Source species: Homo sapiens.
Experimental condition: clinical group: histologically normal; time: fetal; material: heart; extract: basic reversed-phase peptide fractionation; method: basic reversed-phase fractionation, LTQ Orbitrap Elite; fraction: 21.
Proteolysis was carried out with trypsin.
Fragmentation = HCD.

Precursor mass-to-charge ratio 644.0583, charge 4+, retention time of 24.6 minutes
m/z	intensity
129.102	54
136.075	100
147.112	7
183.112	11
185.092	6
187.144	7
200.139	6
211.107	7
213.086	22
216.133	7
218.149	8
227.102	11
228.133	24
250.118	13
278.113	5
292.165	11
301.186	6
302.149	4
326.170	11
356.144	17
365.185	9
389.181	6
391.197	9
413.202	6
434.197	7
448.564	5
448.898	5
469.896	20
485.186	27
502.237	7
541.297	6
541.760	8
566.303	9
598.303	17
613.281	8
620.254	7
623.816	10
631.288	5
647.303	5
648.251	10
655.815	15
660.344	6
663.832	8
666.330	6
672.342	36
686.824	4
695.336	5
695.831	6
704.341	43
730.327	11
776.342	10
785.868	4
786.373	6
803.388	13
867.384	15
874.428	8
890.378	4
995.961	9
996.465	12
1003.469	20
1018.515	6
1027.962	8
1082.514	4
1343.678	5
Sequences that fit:
1. LNYKPEEEYPDLSKHNNHM[Oxidation]AK | near certain
PTMs: oxidation on M19
Molecular formula: C112H169N31O37S
Matched intensity: 88%
Bonds covered: 14 of 20
Protein match: Creatine kinase M-type (CKM, P06732)
Protein positions: 12-32
Organism: Homo sapiens
Residues the ladder does not order: L1-N2, P5-E7, S13-K14, N16-H18
Assignments:
129.102  y1-H2O
136.075  immonium Y
147.112  y1
185.092  internal-PD-CO
200.139  a2
211.107  b2-NH3
213.086  internal-PD
216.133  internal-SK
218.149  y2
227.102  internal-PE
228.133  b2
250.118  internal-NY-CO
278.113  internal-NY
292.165  internal-YK
301.186  y3-CH4SO
326.170  internal-PDL
356.144  internal-PEE
365.185  y3
391.197  b3
413.202  internal-PDLS
434.197  y7^2
469.896  y12^3
485.186  internal-PEEE
541.297  internal-PDLSK
541.760  y9^2
566.303  y10-CH4SO^2
598.303  y10^2
623.816  y11-CH4SO^2
647.303  y11-NH3^2
648.251  internal-PEEEY
655.815  y11^2
666.330  y6-CH4SO
672.342  y12-CH4SO^2
695.336  y12-H2O^2
695.831  y12-NH3^2
704.341  y12^2
730.327  y6
785.868  y13^2
786.373  y13^2 M+1
803.388  y7-CH4SO
867.384  y7
874.428  b7
995.961  y17-CH4SO^2
996.465  y17-CH4SO^2 M+1
1003.469  b8
1018.515  y9-CH4SO
1027.962  y17^2
1082.514  y9
1343.678  y12-CH4SO